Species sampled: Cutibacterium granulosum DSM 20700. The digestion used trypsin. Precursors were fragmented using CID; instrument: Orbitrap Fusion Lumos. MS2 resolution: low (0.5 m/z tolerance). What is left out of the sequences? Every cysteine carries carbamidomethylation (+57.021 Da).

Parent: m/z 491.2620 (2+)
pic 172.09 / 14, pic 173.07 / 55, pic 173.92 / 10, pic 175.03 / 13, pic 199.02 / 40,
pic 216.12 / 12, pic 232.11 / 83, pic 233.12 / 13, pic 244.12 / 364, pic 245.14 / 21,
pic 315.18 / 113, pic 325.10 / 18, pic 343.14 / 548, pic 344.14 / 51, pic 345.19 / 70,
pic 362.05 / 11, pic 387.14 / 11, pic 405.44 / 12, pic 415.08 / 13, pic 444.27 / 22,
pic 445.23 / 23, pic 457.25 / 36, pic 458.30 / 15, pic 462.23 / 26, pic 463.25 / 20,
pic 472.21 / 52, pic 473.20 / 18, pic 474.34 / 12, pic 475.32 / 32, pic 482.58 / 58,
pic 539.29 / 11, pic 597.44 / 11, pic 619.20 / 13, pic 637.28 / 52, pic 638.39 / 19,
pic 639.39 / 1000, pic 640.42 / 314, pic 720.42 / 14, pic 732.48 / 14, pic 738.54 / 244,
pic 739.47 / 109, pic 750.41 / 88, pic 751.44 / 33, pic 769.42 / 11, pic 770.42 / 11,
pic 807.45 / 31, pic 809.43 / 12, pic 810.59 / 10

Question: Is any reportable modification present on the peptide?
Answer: No reportable modification.

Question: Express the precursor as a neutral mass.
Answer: 980.509 Da, the result of (m/z minus 1.00728) times 2.

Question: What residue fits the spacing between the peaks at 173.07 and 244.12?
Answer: Measured gap 71.05 versus residue mass 71.04: a match to alanine (A).

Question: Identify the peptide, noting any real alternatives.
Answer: DGAVFFLGR (confidence 99%)

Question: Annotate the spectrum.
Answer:
y2	232.11
y3	345.19
y5	639.39
y6	738.54
b2	173.07
b3	244.12
b4	343.14
b6	637.28
b7	750.41
b8	807.45
y4-NH3	475.32
b5-H2O	472.21
a4	315.18
a5	462.23
b5-H2O M+1	473.20
b6 M+1	638.39
y5 M+1	640.42
y6 M+1	739.47
b7 M+1	751.44

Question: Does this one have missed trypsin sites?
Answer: No site was missed.

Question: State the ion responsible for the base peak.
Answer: m/z 639.39, ion y5, the last 5 residues (FFLGR), charge 1+.

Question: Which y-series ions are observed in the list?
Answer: y2, y3, y5 and y6.